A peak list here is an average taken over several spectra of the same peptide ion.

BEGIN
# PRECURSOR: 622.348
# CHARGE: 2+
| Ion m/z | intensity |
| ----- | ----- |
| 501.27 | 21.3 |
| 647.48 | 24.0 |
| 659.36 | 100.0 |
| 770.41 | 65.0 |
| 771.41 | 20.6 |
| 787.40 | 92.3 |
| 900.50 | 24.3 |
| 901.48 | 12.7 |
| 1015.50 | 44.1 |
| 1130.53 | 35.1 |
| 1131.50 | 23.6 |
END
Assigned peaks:
| m/z | ion |
|---|---|
| 501.27 | y4 |
| 659.36 | y6 |
| 770.41 | y7-NH3 |
| 771.41 | y7-NH3 13C |
| 787.40 | y7 |
| 900.50 | y8 |
| 901.48 | y8 13C |
| 1015.50 | y9 |
| 1130.53 | y10 |
| 1131.50 | y10 13C |
Hits: {"LDDIQASLLQK": "99%"}
Mods: none
Calculated monoisotopic mass: 1242.6820 Da
Matched intensity: 95%
Residues whose order the peaks leave open: A6-S7, L8-K11

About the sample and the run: The sample analysed here came from Zea mays. Fragmentation used: HCD. Fragment m/z values are accurate only to about 0.5.